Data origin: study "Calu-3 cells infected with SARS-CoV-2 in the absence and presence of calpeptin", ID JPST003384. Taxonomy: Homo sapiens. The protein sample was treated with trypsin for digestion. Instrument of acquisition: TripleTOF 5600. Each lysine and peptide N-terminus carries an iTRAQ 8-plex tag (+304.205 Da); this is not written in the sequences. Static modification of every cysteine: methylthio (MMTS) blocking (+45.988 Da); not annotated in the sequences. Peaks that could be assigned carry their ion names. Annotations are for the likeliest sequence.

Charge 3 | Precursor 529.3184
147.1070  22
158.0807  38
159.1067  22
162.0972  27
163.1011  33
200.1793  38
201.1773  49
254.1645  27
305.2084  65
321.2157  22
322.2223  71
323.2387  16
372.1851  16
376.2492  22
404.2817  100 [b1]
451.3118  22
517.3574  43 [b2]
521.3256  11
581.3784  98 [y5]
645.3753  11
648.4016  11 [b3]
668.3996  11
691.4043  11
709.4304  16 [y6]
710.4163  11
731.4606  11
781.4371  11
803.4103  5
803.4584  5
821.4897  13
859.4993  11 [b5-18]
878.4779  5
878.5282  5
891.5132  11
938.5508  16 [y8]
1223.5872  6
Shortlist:
#1 VLMTQQPRPVL | 0.99
Molecular formula: C64[13C]7H124N19[15N]O18S; Theoretical neutral mass: 1584.9328 Da; Precursor mass error: +0.3 ppm; Bond coverage: 5 of 10; Taxon: Homo sapiens; Measured neutral mass: 1584.933 Da